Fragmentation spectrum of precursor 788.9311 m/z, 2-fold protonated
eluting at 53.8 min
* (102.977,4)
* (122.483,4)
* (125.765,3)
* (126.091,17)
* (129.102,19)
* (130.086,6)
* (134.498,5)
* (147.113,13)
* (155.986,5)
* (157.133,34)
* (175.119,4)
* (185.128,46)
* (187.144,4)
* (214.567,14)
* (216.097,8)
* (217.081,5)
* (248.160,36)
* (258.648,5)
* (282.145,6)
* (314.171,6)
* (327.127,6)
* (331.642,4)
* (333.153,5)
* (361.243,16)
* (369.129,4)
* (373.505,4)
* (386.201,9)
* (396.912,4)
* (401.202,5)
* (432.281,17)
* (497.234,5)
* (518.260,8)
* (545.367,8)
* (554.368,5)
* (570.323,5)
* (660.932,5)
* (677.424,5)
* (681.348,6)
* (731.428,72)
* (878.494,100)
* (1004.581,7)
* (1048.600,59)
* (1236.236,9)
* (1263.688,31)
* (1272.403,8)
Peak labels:
- y1+ +K, 147.11
- y2+ +T, 248.16
- y3+ +L, 361.24
- y4+ +A, 432.28
- y5+ +L, 545.37
- y7+ +GE, 731.43
- y8+ +F, 878.49
- y9+ +K(ac), 1048.60
- y11+ +SQ, 1263.69
- b2+ +LA, 185.13
- b3+ +E, 314.17
- b4+ +S, 401.20
- y1-H2O+, 129.10
- y1-NH3+, 130.09
- b6-H2O+, 681.35
- a2+, 157.13
- internal SQ, 216.10
- internal ES, 217.08
- internal SQK(ac), 386.20
- K(ac)-NH3 immonium, 126.09
Proposed peptide: LAESQK(ac)FGELALTK
Match confidence: 0.99
Modified residues: acetylation on K6
Molecular formula: C71H117N17O23
Monoisotopic mass: 1575.8508 Da
Explained intensity: 79%
Species: Mus musculus
Peptide ends: one end was not made by the enzyme

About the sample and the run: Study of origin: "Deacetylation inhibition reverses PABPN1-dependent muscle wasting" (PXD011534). The specimen is from Mus musculus. The study asks how reduced PABPN1 levels cause muscle wasting by comparing proteome and acetylome of mouse muscles expressing shRNA against PABPN1 with control muscles. Acetylated peptides were enriched with anti-acetyl-lysine beads and analysed alongside total proteomes. Conditions of this sample: genotype: PABPN1 knockdown (shRNA); extract: acetyl-lysine peptide enrichment. Cleaved with trypsin. The data come from Q Exactive.